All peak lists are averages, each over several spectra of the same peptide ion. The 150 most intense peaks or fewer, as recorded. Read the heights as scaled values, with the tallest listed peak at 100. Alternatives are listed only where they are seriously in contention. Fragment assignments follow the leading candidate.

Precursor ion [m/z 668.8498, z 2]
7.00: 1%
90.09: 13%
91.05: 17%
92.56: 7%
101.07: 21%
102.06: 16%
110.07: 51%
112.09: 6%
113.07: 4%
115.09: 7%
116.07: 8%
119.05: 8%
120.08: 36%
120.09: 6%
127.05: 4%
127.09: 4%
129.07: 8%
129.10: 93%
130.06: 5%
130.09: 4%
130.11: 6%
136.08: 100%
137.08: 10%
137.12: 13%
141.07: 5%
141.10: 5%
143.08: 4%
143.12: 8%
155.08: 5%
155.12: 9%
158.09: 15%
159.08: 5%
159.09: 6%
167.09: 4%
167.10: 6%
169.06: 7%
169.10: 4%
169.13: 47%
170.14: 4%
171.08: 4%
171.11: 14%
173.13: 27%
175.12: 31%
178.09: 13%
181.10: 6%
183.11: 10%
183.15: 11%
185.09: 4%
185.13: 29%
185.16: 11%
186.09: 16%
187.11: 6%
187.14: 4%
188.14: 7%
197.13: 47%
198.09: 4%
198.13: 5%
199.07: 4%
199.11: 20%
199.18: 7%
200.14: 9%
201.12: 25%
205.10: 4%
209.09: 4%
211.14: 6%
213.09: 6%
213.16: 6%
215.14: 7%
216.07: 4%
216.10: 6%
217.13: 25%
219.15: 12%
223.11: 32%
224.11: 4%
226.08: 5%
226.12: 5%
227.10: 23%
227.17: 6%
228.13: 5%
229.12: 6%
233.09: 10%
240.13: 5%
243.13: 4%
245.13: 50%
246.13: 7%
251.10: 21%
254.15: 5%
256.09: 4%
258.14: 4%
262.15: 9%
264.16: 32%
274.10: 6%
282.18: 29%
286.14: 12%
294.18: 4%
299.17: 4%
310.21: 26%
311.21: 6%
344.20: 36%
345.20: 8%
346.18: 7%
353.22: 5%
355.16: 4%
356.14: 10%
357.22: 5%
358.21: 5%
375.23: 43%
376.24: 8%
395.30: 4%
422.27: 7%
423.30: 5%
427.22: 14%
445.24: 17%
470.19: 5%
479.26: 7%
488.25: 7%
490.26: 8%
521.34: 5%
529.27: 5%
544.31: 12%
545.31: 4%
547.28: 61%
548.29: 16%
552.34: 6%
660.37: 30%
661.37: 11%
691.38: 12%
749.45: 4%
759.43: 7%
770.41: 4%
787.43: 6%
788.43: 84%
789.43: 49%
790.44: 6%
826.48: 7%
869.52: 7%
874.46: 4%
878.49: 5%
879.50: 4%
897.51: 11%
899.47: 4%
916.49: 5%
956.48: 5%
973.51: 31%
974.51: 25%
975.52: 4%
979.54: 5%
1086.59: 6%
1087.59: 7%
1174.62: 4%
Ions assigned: 185.13 y(1) +R[Label:13C(6)15N(4)] | 282.18 y(2) +P | 445.24 y(3) +Y | 544.31 y(4) +V | 691.38 y(5) +F | 788.43 y(6) +P | 916.49 y(7) +Q | 973.51 y(8) +G | 1086.59 y(9) +I | 251.10 b(2) +YS | 899.47 y(7)-17 | 956.48 y(8)-17 | 233.09 b(2)-18 | 346.18 b(3)-18 | 223.11 a(2) | 240.13 int SIG-18 | 258.14 int SIG | 299.17 int IGQ | 344.20 int PFV | 101.07 imm. Q | 120.08 imm. F | 136.08 imm. Y | 137.08 imm. Y M+1 | 224.11 a(2) M+1 | 345.20 int PFV M+1 | 545.31 y(4) M+1 | 789.43 y(6) M+1 | 790.44 y(6) M+2 | 974.51 y(8) M+1 | 975.52 y(8) M+2 | 1087.59 y(9) M+1
Putative peptide: YSIGQPFVYPR[Label:13C(6)15N(4)]
Reliability: secure, 99%
Mods: a heavy SILAC label on R11
Formula: C58[13C]6H91N11[15N]4O16
Monoisotopic mass: 1335.6851 Da
Protein: Citrate synthase (gltA, P0ABH7)
Protein positions: 179-189

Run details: The sample was prepared from Escherichia coli. Fragmentation mode: HCD.